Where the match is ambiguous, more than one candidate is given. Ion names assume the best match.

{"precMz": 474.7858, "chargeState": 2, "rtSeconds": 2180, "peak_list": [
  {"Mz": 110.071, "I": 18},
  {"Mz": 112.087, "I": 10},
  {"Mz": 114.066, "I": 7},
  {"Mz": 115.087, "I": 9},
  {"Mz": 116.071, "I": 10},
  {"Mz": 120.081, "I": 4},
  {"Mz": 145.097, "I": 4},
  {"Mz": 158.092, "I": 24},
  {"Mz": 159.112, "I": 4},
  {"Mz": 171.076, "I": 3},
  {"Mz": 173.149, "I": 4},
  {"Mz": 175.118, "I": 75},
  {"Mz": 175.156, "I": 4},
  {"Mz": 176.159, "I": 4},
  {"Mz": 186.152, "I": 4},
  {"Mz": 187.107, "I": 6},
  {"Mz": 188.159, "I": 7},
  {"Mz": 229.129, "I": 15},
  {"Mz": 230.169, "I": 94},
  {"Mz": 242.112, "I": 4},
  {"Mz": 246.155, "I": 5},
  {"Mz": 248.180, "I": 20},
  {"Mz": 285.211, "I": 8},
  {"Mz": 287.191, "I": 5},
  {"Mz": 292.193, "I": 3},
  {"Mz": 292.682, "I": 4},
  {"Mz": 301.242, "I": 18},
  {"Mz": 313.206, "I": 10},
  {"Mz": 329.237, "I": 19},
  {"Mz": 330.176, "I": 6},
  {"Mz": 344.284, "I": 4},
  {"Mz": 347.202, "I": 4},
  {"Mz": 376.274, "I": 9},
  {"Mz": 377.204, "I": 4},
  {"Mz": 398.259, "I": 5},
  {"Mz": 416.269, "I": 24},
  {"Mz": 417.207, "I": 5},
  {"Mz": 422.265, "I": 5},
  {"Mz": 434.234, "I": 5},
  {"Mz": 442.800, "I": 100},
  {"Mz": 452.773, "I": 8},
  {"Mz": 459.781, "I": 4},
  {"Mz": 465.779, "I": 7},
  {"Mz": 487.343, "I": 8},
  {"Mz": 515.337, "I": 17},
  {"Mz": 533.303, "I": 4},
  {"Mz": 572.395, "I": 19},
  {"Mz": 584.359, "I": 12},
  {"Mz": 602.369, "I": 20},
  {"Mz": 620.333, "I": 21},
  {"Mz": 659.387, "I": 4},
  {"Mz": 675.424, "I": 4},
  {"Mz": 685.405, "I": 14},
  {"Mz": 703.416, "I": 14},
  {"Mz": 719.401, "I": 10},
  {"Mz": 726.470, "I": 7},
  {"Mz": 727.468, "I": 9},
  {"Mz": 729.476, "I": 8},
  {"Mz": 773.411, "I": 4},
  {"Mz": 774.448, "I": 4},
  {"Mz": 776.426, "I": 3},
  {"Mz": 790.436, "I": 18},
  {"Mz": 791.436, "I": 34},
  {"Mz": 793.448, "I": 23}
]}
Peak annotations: Imm-R-17 112.09, y1-17 158.09, y1 175.12, y2-17 229.13, intact tag 230.17, y2 246.16, a1 301.24, b1 329.24, y3-17 330.18, y3 347.20, b2-18 398.26, b2 416.27, y4-17 417.21, y4 434.23, precursor-18^2 465.78, a3 487.34, b3 515.34, y5 533.30, b4-18 584.36, b4 602.37, y6 620.33, a5 675.42, b5-18 685.41, b5 703.42, b6 774.45
Candidate peptides:
1. [TMT6plex]-VSVSTAR: confident, 99%
Chemical formula: C37[13C]4H74N11[15N]O13
Monoisotopic mass: 947.5603 Da
Explained intensity: 51%
Cleavages seen: 6 of 6
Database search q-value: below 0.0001
Residues the ladder does not order: none

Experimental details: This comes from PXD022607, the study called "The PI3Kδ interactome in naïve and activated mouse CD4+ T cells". Source species: Mus musculus. Affinity purification of biotin-tagged PI3K p110δ from primary mouse CD4+ T cells, compared with control purifications from BirA-only mice, identifies the p110δ interactome. Purifications from unstimulated and TCR-stimulated cells were compared, and the interactome of naïve CD4+ T cells was compared with that of IL-2-expanded T cell blasts. Three independent experiments were TMT10plex-labelled and pooled. Recorded for this sample: material: CD4+ T cell blasts; extract: streptavidin affinity purification; mixed: p110δ-AviTag vs control pull-down, unstimulated vs TCR-stimulated. enzyme=trypsin. The fragmentation method was HCD, and the measurements were made on Q Exactive Plus.